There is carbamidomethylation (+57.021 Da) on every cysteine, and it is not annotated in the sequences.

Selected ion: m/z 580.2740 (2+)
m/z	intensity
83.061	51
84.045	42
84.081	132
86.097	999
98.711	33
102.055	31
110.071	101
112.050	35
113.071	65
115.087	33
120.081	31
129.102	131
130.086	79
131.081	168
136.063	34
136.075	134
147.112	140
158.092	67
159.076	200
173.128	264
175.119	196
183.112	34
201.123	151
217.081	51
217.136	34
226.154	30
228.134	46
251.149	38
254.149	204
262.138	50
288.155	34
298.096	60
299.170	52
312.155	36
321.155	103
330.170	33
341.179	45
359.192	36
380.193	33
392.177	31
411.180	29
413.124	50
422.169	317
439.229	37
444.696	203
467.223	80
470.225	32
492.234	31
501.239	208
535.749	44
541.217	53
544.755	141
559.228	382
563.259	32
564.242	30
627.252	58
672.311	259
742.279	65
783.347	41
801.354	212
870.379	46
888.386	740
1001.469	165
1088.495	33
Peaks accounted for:
ion	m/z
y1 +K	147.112
y2 +D	262.138
y3 +C	422.169
y4 +H	559.228
y5 +L	672.311
y6 +E	801.354
y7 +S	888.386
y7(2+)	444.696
y8 +L	1001.469
y8(2+)	501.239
y9 +S	1088.495
y9(2+)	544.755
b2 +AS	159.076
b4 +LS	359.192
y1-18	129.102
y1-17	130.086
y4-18	541.217
y6-18	783.347
y6-18(2+)	392.177
y7-18	870.379
y8-18(2+)	492.234
y9-18(2+)	535.749
b3-18	254.149
b4-18	341.179
b5-18	470.225
a2	131.081
int. SL-28	173.128
int. SL-18	183.112
int. SL	201.123
int. SE	217.081
int. LH	251.149
int. SLS	288.155
int. HC	298.096
int. ELH	380.193
int. LHC	411.180
int. HCD	413.124
int. SELH	467.223
imm(E-18)	84.045
imm(K-17)	84.081
imm(L/I)	86.097
imm(E)	102.055
imm(H)	110.071
Suggested sequence: ASLSELHCDK 99%
Molecular formula: C47H78N14O18S
Matched intensity: 83%
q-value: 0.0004
Precursor neutral mass: 1158.533 Da
Cleavage: one end was not made by the enzyme
Order not shown by the fragments: none

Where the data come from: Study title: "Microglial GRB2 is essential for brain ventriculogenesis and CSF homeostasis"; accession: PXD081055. Species sampled: Mus musculus. The study asks how loss of the adaptor protein GRB2 in microglia affects brain development and cerebrospinal fluid homeostasis. Whole brains from control (Grb2 fl/fl) mice and hydrocephalic mice with microglia-specific Grb2 deletion (Cx3cr1-Cre Grb2 fl/fl) were compared by label-free proteomics. Recorded for this sample: material: whole brain; genotype: microglia-specific Grb2 knockout (Cx3cr1-Cre Grb2 fl/fl); health: hydrocephalus. Digestion protease: trypsin. Acquired on Q Exactive Plus with HCD.